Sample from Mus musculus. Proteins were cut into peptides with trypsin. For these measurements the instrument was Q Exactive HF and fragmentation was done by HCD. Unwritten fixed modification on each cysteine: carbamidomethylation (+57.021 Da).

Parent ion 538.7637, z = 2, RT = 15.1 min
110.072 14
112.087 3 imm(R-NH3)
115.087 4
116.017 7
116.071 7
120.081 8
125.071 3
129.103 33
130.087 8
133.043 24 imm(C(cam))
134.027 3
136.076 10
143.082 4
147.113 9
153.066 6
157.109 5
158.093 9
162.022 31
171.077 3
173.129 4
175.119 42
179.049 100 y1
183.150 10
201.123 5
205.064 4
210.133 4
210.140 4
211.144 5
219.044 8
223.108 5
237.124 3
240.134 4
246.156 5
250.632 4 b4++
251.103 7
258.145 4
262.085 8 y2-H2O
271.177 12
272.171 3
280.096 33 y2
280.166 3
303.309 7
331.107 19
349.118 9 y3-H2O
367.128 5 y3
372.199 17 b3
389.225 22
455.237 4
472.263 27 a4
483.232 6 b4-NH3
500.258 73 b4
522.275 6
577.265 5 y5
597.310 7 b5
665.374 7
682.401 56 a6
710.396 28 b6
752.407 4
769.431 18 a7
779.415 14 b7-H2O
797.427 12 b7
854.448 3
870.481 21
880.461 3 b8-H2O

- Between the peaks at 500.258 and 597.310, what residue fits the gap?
  Gap of 97.052 observed, consistent with residue mass 97.053 for proline (P).

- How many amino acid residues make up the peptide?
  It has 9 residues.

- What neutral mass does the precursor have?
  With 1.00728 as the proton mass, (m/z − 1.00728) × 2 = 1075.513 Da.

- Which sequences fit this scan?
  RTNQPLSTC
Match probability: 0.99

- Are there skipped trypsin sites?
  1, after R1.

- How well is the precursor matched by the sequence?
  Using the theoretical m/z of 538.7613, one obtains an error of +4.5 ppm.